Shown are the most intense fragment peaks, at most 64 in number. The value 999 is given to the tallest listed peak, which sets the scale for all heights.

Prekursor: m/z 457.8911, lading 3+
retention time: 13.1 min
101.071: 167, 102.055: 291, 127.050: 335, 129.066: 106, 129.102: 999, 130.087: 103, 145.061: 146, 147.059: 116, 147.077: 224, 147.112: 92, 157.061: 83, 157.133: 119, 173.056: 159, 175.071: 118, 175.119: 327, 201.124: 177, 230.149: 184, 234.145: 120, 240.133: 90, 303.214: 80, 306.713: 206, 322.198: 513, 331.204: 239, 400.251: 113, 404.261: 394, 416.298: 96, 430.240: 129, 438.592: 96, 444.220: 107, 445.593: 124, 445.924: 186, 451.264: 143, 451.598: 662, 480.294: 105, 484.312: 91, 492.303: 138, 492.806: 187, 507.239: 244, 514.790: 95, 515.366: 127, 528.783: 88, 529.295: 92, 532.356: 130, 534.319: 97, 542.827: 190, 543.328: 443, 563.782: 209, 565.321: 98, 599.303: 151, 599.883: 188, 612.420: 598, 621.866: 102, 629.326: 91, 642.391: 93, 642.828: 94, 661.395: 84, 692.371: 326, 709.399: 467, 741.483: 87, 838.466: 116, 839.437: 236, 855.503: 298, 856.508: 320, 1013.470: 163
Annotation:
* 129.102 = y1-H2O
* 692.371 = y6
* 102.055 = imm(E)
* 507.239 = y8++
* 839.437 = y7
* 147.077 = a2
* 563.782 = y9++
* 1013.470 = y8
* 599.303 = y10++
* 234.145 = y2
* 175.071 = b2
* 130.087 = y1-NH3
* 642.828 = y11++
* 147.112 = y1
* 157.061 = b2-H2O
Assignment: SSALC[Propionamide]FNKSESK - 90%
Elemental formula: C57H94N16O21S | Error: +1.1 ppm | Bonds covered: 8 of 11 | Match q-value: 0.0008 | Protein: D-alanine--D-alanine ligase (ddl, B2UPW3) | Protein positions: 94-105 | Protein's organism: Akkermansia muciniphila | Observed mass: 1370.651 Da | Stretches of unproven order: N7-E10

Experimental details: Taxon: Akkermansia muciniphila ATCC BAA-835. The study examines how the gut bacterium Akkermansia muciniphila MucT adapts at the proteome level to dietary proanthocyanidins, with attention to iron acquisition and xenosiderophore uptake. Cultures were grown in basal medium with cranberry PACs, grape skin PACs, urolithin A or a vehicle control, in triplicate, and harvested after 12 and 21 hours. Conditions of this sample: strain: MucT (ATCC BAA-835); material: cells; medium: basal medium; treatment: vehicle control; time: 21 h. enzyme=trypsin. Fragmentation by HCD; spectra measured on Orbitrap Exploris 480.